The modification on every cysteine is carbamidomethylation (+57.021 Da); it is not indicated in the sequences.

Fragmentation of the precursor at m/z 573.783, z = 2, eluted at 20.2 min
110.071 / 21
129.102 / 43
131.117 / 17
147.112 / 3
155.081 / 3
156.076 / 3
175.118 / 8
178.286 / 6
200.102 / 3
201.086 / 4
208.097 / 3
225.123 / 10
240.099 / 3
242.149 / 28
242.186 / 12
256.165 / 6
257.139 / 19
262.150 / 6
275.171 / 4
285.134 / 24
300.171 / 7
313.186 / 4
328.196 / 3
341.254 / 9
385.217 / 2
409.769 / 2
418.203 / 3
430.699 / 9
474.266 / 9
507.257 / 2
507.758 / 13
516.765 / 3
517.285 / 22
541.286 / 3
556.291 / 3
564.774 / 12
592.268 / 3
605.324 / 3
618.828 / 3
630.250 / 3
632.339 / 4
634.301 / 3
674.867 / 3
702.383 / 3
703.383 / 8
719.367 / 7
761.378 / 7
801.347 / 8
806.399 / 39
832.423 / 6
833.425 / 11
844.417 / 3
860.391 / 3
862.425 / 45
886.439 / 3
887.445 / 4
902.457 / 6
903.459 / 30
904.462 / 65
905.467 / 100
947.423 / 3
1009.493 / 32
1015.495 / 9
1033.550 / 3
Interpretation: HFTEDIQTR, 99%
Mods: none
Chemical formula: C49H75N15O17
Matched intensity: 24%
Bond coverage: 6 of 8
Neutral mass: 1145.551 Da
Identified fragments: y7 at 862.425, y8 at 1009.493, b2 at 285.134, immonium H at 110.071, a2 at 257.139, precursor-H2O++ at 564.774, y1 at 175.118, y6 at 761.378, y5 at 632.339, y7-H2O at 844.417, b5 at 630.250

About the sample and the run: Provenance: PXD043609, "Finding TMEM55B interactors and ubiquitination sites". The sample is from Homo sapiens. Conditions of this sample: strain: U2OS; material: cells; genotype: overexpression of TMEM55B-GFP; extract: GFP immunoprecipitation, gel bands. Enzyme: trypsin. The mass spectrometer used was Orbitrap Fusion Lumos, with HCD as the fragmentation method.